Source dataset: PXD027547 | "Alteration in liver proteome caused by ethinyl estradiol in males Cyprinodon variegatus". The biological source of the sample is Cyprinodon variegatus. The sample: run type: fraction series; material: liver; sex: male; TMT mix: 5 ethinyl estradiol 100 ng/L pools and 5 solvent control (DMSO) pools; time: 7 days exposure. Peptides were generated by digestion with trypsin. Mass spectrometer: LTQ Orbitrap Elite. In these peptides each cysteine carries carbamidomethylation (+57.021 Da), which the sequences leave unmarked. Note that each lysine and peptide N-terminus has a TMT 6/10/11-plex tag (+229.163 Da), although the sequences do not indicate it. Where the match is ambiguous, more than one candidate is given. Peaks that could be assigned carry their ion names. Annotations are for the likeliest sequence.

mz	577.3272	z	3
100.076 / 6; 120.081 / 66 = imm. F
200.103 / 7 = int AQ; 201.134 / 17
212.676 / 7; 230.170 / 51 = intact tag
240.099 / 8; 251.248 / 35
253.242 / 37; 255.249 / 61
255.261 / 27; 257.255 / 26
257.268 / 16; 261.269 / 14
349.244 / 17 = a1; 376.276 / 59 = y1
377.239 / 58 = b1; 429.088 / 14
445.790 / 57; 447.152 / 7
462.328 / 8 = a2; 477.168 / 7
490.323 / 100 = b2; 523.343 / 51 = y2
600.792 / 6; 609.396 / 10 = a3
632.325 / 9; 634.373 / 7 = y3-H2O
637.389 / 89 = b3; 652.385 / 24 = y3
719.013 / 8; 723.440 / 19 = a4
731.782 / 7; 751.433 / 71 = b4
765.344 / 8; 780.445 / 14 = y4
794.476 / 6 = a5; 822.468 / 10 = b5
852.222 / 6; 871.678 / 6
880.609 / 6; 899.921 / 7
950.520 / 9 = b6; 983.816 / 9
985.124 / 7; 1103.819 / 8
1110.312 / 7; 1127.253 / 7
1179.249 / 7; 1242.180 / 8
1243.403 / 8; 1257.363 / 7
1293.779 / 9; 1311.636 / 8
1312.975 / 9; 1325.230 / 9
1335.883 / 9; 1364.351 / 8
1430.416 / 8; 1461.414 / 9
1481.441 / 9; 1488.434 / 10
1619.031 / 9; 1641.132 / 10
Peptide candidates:
  FLFNAQQEFK - almost certain
Precursor mass error: -0.4 ppm; Cleavages seen: 9 of 9; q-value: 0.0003; Species: Cyprinodon variegatus; Precursor neutral mass: 1728.960 Da; Stretches of unproven order: none